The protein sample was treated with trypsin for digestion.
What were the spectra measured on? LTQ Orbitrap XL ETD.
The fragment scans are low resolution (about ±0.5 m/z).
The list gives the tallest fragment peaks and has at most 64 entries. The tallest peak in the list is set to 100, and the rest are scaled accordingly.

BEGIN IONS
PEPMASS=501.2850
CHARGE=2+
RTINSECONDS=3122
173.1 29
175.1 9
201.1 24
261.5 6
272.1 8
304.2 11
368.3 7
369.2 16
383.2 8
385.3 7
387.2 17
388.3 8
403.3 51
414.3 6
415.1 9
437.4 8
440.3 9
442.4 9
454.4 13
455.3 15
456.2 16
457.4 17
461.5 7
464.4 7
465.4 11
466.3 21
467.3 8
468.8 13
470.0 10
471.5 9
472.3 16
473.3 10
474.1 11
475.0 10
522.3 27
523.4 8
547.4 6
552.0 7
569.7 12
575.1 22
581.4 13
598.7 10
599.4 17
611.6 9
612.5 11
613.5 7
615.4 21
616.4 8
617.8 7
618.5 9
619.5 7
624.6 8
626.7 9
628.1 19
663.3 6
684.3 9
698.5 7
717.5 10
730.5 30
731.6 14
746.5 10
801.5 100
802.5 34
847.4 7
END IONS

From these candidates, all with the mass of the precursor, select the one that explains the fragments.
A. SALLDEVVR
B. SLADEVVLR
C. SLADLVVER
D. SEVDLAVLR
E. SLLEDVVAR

Which one? C, SLADLVVER. How many b and y ions does each candidate match? 6 for A, 8 for B, 12 for C, 4 for D and 4 for E.

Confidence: 99%
Assigned peaks: y1 = 175.1, y2 = 304.2, y3 = 403.3, y5 = 615.4, y6 = 730.5, y7 = 801.5, b2 = 201.1, b3 = 272.1, b4 = 387.2, b6 = 599.4, b7 = 698.5, y3-H2O = 385.3, b4-H2O = 369.2, b6-H2O = 581.4, a2 = 173.1, a5 = 472.3, y5 M+1 = 616.4, y6 M+1 = 731.6, y7 M+1 = 802.5